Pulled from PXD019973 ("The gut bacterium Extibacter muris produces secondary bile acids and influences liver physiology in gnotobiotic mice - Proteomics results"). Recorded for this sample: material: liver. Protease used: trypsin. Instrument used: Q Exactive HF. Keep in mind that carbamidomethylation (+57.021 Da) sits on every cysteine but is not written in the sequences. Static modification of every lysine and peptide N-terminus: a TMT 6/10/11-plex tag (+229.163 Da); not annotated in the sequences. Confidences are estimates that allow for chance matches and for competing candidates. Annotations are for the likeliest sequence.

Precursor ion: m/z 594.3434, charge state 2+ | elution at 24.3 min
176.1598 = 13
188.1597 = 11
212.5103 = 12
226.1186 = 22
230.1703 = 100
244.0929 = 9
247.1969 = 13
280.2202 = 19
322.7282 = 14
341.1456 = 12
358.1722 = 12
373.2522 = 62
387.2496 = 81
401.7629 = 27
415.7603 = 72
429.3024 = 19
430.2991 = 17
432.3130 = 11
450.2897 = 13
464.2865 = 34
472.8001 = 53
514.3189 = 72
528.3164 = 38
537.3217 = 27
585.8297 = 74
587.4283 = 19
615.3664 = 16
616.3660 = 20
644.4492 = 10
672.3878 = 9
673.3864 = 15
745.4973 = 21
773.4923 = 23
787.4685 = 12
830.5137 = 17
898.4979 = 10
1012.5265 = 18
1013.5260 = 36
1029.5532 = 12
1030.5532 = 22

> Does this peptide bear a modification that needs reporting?
No modifications to list.

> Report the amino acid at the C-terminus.
Residue: asparagine (N).

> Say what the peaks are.
* 358.1722 = y3
* 587.4283 = b1
* 644.4492 = b2
* 773.4923 = b3
* 830.5137 = b4
* 415.7603 = b4^2+
* 464.2865 = b5^2+
* 528.3164 = b6^2+
* 244.0929 = y2-NH3
* 341.1456 = y3-NH3
* 745.4973 = a3
* 585.8297 = parent-NH3^2+
* 230.1703 = whole tag

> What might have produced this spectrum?
KGEGPQN
Certainty: 0.99

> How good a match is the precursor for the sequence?
A theoretical m/z of 594.3429 puts the error at +0.9 ppm.

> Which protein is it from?
Ribosome-binding protein 1 (Rrbp1, Q99PL5), residues 411 to 417.

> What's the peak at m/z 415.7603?
Ion b4^2+ is the peak at m/z 415.7603: the first 4 residues (KGEG), charge 2+.